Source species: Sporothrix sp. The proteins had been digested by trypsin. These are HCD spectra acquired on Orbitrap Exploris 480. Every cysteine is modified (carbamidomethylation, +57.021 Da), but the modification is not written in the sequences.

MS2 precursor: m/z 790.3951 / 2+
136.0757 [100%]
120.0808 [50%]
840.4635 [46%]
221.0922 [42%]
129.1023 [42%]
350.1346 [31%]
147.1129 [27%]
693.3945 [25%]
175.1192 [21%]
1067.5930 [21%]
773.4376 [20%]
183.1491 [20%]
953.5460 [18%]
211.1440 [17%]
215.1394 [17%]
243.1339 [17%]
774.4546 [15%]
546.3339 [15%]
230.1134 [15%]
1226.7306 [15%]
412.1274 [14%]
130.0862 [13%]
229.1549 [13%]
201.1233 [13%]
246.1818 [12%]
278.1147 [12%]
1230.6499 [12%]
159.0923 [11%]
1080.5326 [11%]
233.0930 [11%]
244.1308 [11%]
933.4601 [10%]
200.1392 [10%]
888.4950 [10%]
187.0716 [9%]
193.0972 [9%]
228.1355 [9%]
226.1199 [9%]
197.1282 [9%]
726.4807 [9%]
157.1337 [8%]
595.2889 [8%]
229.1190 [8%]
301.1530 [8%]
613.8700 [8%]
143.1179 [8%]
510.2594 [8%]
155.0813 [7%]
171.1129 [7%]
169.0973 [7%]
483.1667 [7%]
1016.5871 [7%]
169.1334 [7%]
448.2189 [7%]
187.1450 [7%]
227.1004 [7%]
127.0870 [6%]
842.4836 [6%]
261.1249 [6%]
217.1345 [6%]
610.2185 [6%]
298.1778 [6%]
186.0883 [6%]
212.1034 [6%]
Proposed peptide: YGEYNLFFSNVVK - 0.99
Mods: none
Intensity explained: 55%
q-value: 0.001
Neutral mass: 1578.776 Da
Order taken from the database: Y1-G2, F8-V11
Ions assigned:
136.0757	imm(Y)
120.0808	imm(F)
840.4635	y7
221.0922	b2
129.1023	y1-H2O
350.1346	b3
147.1129	y1
693.3945	y6
1067.5930	y9
953.5460	y8
130.0862	y1-NH3
229.1549	y2-NH3
246.1818	y2
278.1147	internal-YN
1230.6499	y10
200.1392	internal-NL-CO
187.0716	internal-GE
193.0972	a2
228.1355	internal-NL
301.1530	internal-SNV
448.2189	internal-FSNV
610.2185	b5-NH3